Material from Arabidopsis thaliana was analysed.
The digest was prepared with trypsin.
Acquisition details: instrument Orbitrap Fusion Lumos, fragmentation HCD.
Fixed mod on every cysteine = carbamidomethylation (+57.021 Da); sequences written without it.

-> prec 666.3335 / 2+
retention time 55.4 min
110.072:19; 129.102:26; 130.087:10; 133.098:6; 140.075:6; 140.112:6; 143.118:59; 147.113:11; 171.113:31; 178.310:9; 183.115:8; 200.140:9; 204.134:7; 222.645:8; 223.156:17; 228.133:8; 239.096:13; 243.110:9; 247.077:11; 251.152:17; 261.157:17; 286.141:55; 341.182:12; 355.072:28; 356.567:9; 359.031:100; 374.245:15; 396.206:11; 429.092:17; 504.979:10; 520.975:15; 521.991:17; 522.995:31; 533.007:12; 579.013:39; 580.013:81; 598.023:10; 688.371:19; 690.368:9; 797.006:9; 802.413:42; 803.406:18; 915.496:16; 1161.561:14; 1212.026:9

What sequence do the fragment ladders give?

The neutral mass is 1330.652 Da for the 2+ precursor at m/z 666.3335.

The y ladder begins at 19.018 (water plus a proton) and is read from the C-terminus:
y1 147.113: +128.095 = K
y2 204.134: +57.021 = G
y3 261.157: +57.023 = G
y4 374.245: +113.088 = L/I
y? 688.371: +314.126 = possibly Q + W (order not shown)
y? 802.413: +114.042 = N
y? 915.496: +113.083 = L/I
y? 1161.561: +246.065 = possibly D + M (order not shown)
From the last y ion to the intact peptide (MH+): 170.10 = possibly A + V, or G + L/I (order not shown)

b series, N-terminal end first, starting from the mass of a proton (1.007):
b2 171.113: +170.106 = possibly A + V, or G + L/I (order not shown)
b3 286.141: +115.028 = D

b 286.141 plus y 915.496 differs from the neutral mass plus two protons by 131.03 = M

What the steps support is <gap 170.106>DMLN<gap 314.126>LGGK; they leave the rest open. Read L as L or I.

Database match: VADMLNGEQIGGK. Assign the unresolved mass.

VA accounts for the 170.106 gap (calc. 170.106).
GEQ accounts for the 314.126 gap (calc. 314.123).
Peptide mass: 1330.655 Da (calculated).

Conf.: high, 99%
Matched peaks: 129.102: y1-H2O, 130.087: y1-NH3, 143.118: a2, 147.113: y1, 171.113: b2, 204.134: y2, 228.133: internal IGG, 261.157: y3, 286.141: b3, 374.245: y4, 688.371: y7, 802.413: y8, 915.496: y9, 1161.561: y11